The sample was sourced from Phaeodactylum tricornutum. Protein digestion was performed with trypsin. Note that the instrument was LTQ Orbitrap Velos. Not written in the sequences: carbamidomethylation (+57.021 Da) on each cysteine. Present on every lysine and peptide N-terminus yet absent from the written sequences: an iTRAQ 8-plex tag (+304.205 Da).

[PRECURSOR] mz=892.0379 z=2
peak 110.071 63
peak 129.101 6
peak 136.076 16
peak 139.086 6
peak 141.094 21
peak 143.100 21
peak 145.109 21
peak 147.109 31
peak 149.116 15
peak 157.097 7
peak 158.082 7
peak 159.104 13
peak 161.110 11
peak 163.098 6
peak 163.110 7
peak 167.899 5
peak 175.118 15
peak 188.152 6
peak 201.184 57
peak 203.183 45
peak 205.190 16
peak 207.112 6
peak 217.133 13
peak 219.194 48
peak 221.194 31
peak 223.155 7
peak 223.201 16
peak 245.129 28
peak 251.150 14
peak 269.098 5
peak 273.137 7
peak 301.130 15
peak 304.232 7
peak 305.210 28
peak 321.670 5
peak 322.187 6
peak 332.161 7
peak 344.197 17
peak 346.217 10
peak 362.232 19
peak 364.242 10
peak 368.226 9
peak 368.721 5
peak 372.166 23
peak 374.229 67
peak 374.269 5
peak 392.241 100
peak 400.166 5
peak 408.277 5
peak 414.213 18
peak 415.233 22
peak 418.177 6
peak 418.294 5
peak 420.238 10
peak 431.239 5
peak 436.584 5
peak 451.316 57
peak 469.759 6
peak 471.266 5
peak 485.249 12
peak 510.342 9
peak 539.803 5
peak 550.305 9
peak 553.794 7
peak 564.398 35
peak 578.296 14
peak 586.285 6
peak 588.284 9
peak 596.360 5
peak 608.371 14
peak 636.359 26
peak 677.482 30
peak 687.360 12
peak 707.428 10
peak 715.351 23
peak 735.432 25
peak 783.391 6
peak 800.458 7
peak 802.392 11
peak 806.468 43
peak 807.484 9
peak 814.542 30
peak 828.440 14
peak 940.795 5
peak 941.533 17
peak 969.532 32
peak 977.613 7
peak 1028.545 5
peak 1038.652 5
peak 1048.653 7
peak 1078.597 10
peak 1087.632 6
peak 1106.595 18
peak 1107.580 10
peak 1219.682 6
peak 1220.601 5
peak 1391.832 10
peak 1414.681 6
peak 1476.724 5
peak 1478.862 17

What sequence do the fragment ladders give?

A precursor at m/z 892.0379 with charge 2+ means a neutral mass of 1782.061 Da.

y series (read from the C-terminus; start 19.018, water plus a proton):
y1 451.316: +432.298 = K(+304.21)
y2 564.398: +113.082 = L/I
y3 677.482: +113.084 = L/I
y4 814.542: +137.060 = H
y5 977.613: +163.071 = Y
y6 1048.653: +71.040 = A
y ion 1391.832: +343.179 = an open gap
From the end of the y ladder to the whole peptide (MH+): 391.24 = S with the terminal +304.21

We read the b series from the N-terminus, starting from a proton (1.007):
b1 392.241: +391.234 = S with the terminal +304.21
b3 636.359: +244.118 = possibly F + P, or L/I + M (order not shown)
b4 735.432: +99.073 = V
b5 806.468: +71.036 = A
b6 969.532: +163.064 = Y
b7 1106.595: +137.063 = H
b8 1219.682: +113.087 = L/I
Difference between MH+ less water and the last b ion: 545.38 = possibly K(+304.21) + L/I (order not shown)

These steps get as far as S<gap 244.118>VAYHLLK, leaving the gaps open. Mass does not tell L from I, so L stands for either.

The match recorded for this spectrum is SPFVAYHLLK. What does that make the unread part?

244.118 = PF (calculated 244.121)
Peptide mass: 1782.065 Da (calculated).

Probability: 0.99
Ion assignments: y1 451.32, y2 564.40, y3 677.48, y4 814.54, y5 977.61, y6 1048.65, y9 1391.83, b1 392.24, b3 636.36, b4 735.43, b5 806.47, b6 969.53, b7 1106.60, b7 2+ 553.79, b8 1219.68, a3 608.37, a6 941.53, a7 1078.60, internal-PFV 344.20, internal-AYH 372.17, internal-YHL 414.21, internal-PFVA 415.23, internal-AYHL 485.25, internal-PFVAY 578.30, internal-PFVAYH 715.35, H immonium 110.07, Y immonium 136.08, tag ion 305.21